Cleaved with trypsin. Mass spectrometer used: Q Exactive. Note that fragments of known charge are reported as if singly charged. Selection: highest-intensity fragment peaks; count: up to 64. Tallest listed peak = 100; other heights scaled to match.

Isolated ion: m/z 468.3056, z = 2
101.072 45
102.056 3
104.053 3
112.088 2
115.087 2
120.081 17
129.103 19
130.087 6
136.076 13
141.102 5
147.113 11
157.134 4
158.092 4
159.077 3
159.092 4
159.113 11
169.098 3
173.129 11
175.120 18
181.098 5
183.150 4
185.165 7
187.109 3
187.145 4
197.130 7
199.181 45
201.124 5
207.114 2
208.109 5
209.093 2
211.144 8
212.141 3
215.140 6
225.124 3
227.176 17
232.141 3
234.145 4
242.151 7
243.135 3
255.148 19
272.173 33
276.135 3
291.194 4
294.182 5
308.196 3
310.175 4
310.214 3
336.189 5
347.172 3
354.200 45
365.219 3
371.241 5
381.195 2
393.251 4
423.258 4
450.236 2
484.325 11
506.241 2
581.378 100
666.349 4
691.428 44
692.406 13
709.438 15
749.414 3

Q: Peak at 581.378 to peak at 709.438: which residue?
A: For a gap of 128.060, the match is glutamine (Q), with residue mass 128.059.

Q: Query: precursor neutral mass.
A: The expression (m/z − 1.00728) × 2 evaluates to 934.597 Da.

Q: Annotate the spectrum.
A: 175.120 [y1], 272.173 [y2], 371.241 [y3], 484.325 [y4], 581.378 [y5], 291.194 [y5^2], 709.438 [y6], 227.176 [b2], 158.092 [y1-NH3], 255.148 [y2-NH3], 692.406 [y6-NH3], 199.181 [a2], 183.150 [internal-PL-CO], 197.130 [internal-VP], 211.144 [internal-PL], 242.151 [internal-LQ], 310.214 [internal-PLV], 101.072 [immonium Q], 112.088 [immonium R-NH3]

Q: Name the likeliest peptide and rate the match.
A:
  LLQPLVPR (confidence 0.99)

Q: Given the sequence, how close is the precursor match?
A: By calculation the m/z is 468.3055, which means an error of +0.3 ppm.

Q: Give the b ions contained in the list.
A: b2.

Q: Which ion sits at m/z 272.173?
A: The peak at m/z 272.173 is the ion y2, which here means the last 2 residues (PR), charge 1+.

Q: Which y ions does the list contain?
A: y1, y2, y3, y4, y5 and y6.